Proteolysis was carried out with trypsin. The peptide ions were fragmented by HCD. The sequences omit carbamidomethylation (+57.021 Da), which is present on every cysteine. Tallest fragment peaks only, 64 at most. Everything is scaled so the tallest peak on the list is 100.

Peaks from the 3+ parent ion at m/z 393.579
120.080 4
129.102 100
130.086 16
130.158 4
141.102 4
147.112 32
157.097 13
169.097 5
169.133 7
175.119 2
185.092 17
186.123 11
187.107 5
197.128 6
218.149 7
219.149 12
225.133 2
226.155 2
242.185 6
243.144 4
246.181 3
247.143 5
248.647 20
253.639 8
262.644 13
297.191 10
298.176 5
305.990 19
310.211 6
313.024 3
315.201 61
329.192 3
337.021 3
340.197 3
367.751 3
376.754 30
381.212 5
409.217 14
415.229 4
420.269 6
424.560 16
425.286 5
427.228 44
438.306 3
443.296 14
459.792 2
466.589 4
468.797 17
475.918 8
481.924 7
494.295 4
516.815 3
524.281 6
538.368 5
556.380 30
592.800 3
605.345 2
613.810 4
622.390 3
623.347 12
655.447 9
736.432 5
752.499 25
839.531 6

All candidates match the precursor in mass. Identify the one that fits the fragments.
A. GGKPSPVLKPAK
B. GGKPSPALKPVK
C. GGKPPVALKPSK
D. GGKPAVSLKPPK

Chosen: A (GGKPSPVLKPAK). Matches (b and y ions) = 19 for A, 14 for B, 7 for C and 7 for D.

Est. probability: 98%
Assigned peaks:
y1	147.112
y2	218.149
y3	315.201
y4	443.296
y5	556.380
y6	655.447
y7	752.499
y7++	376.754
y8	839.531
y8++	420.269
y9++	468.797
b3	243.144
b4	340.197
b5	427.228
b6	524.281
b6++	262.644
b7	623.347
b8	736.432
b11++	516.815
y1-H2O	129.102
y1-NH3	130.086
y3-H2O	297.191
y3-NH3	298.176
y4-H2O	425.286
y9-H2O++	459.792
b3-H2O	225.133
b5-H2O	409.217
b6-H2O++	253.639
b7-H2O	605.345
internal-PA-CO	141.102
internal-PS-CO	157.097
internal-PA	169.097
internal-PV-CO	169.133
internal-PS	185.092
internal-GK	186.123
internal-PV	197.128
internal-KP	226.155
internal-LK	242.185
internal-PVL	310.211
internal-PSPV	381.212
internal-PVLK	438.306
internal-PSPVL	494.295
internal-PSPVLK	622.390